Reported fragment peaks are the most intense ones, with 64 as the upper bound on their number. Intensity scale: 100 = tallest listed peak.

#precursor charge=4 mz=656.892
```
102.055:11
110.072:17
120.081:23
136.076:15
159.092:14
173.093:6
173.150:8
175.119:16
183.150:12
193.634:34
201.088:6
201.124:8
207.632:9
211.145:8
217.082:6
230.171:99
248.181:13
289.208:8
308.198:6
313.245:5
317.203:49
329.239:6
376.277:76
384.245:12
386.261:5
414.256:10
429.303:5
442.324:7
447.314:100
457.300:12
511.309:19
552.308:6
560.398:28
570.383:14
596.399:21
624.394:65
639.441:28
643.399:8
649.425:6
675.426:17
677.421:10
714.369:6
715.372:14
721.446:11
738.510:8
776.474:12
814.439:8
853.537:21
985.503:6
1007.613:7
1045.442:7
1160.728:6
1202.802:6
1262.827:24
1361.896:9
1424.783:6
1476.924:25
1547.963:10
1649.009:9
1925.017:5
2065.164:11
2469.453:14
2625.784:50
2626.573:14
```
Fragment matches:
- y1 +K(tmt), 376.277
- y2 +A, 447.314
- y3 +L, 560.398
- y4 +D, 675.426
- y5 +T, 776.474
- b1 +(tmt)-S, 317.203
- b2 +P, 414.256
- b3 +P, 511.309
- b4 +I, 624.394
- b5 +P, 721.446
- b8 +LAK(tmt), 1262.827
- b9 +V, 1361.896
- b10 +D, 1476.924
- b11 +A, 1547.963
- b12 +T, 1649.009
- b16, 2065.164
- y2-H2O, 429.303
- a1, 289.208
- a2, 386.261
- a4, 596.399
- int(AT), 173.093
- int(PI-CO), 183.150
- int(AE), 201.088
- int(PI), 211.145
- int(TD), 217.082
- int(PPI), 308.198
- int(PLAK(tmt)), 639.441
- int(AK(tmt)VD), 643.399
- int(PLAK(tmt)V), 738.510
- int(PLAK(tmt)VD), 853.537
- imm. E, 102.055
- tag ion, 230.171
Possible peptides: {"(tmt)-SPPIPLAK(tmt)VDATAETDLAK(tmt)": "98%"}
Modified residues: a TMT 6/10/11-plex tag on the N-terminus, a TMT 6/10/11-plex tag on K8 and a TMT 6/10/11-plex tag on K19
Chemical formula: C110[13C]12H205N24[15N]3O35
Calculated monoisotopic mass: 2623.5405 Da
Bond coverage: 15 of 18
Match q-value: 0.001
Species: Homo sapiens

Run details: Origin (species): Homo sapiens. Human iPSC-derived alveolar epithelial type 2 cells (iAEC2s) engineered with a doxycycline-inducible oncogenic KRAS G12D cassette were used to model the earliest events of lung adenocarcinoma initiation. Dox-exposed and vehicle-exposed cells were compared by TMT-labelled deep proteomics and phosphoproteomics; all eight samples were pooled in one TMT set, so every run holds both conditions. Proteins were cut into peptides with trypsin. Instrument for these spectra: Q Exactive HF-X. Processing: isotope clusters collapsed and converted to charge 1; other peaks left as measured.